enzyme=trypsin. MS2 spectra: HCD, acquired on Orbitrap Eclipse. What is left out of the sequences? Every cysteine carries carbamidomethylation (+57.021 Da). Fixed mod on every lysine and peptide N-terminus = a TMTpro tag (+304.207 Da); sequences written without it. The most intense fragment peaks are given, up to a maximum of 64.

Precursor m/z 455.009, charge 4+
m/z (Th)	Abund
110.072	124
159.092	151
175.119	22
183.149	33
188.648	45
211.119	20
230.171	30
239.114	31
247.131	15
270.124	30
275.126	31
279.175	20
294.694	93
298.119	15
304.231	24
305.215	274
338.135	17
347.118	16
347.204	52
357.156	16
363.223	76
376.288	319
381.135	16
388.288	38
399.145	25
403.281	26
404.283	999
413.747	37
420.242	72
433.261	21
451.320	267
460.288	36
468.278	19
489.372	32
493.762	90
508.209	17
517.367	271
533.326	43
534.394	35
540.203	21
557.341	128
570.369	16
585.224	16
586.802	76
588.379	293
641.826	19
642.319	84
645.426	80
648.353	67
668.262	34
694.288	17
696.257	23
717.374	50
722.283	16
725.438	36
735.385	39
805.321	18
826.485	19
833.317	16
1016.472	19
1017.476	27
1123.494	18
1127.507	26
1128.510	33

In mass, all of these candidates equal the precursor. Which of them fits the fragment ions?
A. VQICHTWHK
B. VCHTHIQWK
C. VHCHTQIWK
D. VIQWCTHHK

Answer D: VIQWCTHHK.

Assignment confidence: high, 99%
Assigned peaks:
* 110.072 = immonium H
* 159.092 = immonium W
* 211.119 = int TH-CO
* 239.114 = int TH
* 247.131 = int HH-CO
* 275.126 = int HH
* 294.694 = y2^2
* 305.215 = whole tag
* 347.118 = int WC
* 363.223 = y3^2
* 376.288 = a1
* 381.135 = int CTH-H2O
* 399.145 = int CTH
* 404.283 = b1
* 413.747 = y4^2
* 451.320 = y1
* 489.372 = a2
* 493.762 = y5^2
* 517.367 = b2
* 570.369 = y2-H2O
* 585.224 = int WCTH
* 586.802 = y6^2
* 588.379 = y2
* 641.826 = y7-H2O^2
* 642.319 = y7-NH3^2
* 645.426 = b3
* 725.438 = y3
* 826.485 = y4